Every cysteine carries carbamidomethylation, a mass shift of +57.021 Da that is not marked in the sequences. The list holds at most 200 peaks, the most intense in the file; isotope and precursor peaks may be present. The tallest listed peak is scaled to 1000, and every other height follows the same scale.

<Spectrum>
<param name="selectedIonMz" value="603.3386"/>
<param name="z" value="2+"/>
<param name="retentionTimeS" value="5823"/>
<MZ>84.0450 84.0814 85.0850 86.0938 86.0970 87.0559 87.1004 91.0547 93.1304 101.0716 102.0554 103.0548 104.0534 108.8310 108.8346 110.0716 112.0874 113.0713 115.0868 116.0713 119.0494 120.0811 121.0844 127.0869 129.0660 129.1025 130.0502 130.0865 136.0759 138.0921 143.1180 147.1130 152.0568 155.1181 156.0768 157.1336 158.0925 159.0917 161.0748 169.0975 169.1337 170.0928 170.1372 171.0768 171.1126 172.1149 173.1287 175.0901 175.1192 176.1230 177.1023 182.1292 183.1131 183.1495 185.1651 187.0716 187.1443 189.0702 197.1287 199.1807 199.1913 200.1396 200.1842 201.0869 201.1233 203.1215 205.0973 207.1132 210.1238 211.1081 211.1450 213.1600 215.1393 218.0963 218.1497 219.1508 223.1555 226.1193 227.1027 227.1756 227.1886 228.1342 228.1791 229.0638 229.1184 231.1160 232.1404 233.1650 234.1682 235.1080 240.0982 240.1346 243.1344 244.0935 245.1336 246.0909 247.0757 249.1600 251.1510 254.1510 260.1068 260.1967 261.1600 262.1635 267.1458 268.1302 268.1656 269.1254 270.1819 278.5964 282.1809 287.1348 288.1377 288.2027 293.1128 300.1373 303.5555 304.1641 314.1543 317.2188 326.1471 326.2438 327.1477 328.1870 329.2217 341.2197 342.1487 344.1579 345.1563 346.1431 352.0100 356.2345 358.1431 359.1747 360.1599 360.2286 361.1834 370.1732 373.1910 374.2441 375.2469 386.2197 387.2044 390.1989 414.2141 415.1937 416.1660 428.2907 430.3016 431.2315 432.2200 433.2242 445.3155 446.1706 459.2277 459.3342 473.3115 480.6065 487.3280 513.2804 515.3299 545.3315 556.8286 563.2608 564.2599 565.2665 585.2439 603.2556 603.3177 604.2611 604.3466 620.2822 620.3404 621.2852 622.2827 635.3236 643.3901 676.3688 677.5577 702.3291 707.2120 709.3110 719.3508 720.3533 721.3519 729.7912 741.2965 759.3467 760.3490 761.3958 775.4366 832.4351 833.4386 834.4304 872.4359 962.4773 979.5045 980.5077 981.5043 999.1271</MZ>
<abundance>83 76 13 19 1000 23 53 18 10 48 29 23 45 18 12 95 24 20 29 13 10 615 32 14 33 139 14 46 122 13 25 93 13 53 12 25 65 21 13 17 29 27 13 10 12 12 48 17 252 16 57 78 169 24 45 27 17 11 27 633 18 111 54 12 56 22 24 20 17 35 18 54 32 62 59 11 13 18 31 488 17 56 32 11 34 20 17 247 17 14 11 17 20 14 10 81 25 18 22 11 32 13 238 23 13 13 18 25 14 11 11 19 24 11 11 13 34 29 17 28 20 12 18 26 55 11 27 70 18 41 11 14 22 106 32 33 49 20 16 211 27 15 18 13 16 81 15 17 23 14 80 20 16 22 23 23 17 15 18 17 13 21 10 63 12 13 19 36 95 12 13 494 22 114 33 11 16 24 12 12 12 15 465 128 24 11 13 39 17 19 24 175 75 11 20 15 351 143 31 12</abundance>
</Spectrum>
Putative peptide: LIFLVGMAGER (confidence 99%)
PTMs: none
Monoisotopic mass: 1204.6638 Da
Precursor mass error: -1.0 ppm
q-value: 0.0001
Protein: UDP-N-acetylmuramoyl-L-alanyl-D-glutamate--L-lysine ligase (murE, P65479)
Observed mass: 1204.663 Da
Order not shown by the fragments: none
Fragment ions:
175.1192 y1
304.1641 y2
361.1834 y3
432.2200 y4
563.2608 y5
620.2822 y6
719.3508 y7
832.4351 y8
979.5045 y9
227.1756 b2
374.2441 b3
487.3280 b4
158.0925 y1-NH3
287.1348 y2-NH3
344.1579 y3-NH3
414.2141 y4-H2O
415.1937 y4-NH3
702.3291 y7-NH3
962.4773 y9-NH3
356.2345 b3-H2O
199.1807 a2
459.3342 a4
101.0716 int. AG-CO
129.0660 int. AG
161.0748 int. GM-CO
185.1651 int. LV-CO
187.0716 int. GE
189.0702 int. GM
213.1600 int. LV
233.1650 int. IF-CO
260.1068 int. GMA
261.1600 int. IF
270.1819 int. LVG
288.1377 int. VGM
359.1747 int. VGMA
360.2286 int. FLV
473.3115 int. IFLV
84.0450 immonium E-H2O
86.0970 immonium L/I
102.0554 immonium E
104.0534 immonium M
112.0874 immonium R-NH3
120.0811 immonium F
87.1004 immonium L/I iso1
121.0844 immonium F iso1
176.1230 y1 iso1
200.1842 a2 iso1
228.1791 b2 iso1
234.1682 int. IF-CO iso1
262.1635 int. IF iso1
375.2469 b3 iso1
433.2242 y4 iso1
564.2599 y5 iso1
621.2852 y6 iso1
622.2827 y6 iso2
720.3533 y7 iso1
721.3519 y7 iso2
833.4386 y8 iso1
980.5077 y9 iso1
981.5043 y9 iso2

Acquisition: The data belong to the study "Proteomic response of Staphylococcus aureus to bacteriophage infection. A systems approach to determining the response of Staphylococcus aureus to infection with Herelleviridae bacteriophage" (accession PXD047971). Sample organism: Staphylococcus aureus. Experimental condition: strain: SA191REV (sequence type 239); material: cells; medium: LB. Proteins were digested with trypsin. Spectra from Q Exactive HF.